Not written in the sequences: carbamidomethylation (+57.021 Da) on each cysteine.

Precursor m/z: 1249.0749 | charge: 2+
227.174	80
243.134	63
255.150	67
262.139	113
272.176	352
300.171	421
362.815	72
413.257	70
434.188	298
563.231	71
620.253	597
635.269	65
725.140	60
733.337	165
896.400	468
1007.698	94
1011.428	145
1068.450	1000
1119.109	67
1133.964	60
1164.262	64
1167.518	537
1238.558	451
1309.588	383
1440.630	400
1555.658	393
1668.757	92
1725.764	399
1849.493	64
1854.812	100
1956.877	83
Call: WLLETEGLDMAAVGDYLGEGDDK
Confidence: firm
PTMs: none
Elemental formula: C109H165N25O40S
Theoretical neutral mass: 2496.1366 Da
Precursor mass error: -0.6 ppm
Share of listed intensity explained: 90%
Protein: ADP-ribosylation factor guanine nucleotide-exchange factor SEC7 (SEC7, P11075)
Location: 866-888
Observed mass: 2496.135 Da
Ions assigned: y2 = 262.139; y4 = 434.188; y5 = 563.231; y6 = 620.253; y7 = 733.337; y8 = 896.400; y9 = 1011.428; y10 = 1068.450; y11 = 1167.518; y12 = 1238.558; y13 = 1309.588; y14 = 1440.630; y15 = 1555.658; y16 = 1668.757; y17 = 1725.764; y18 = 1854.812; b2 = 300.171; b3 = 413.257; a2 = 272.176; int(LL) = 227.174; int(LE) = 243.134

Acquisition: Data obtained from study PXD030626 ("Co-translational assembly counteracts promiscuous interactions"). The sample comes from Saccharomyces cerevisiae. Sample conditions: material: affinity pull-down eluate. Protease for the digest: trypsin. Analysis was carried out on Orbitrap Fusion Lumos. Charge deconvolution was applied to those fragments whose charge was readable.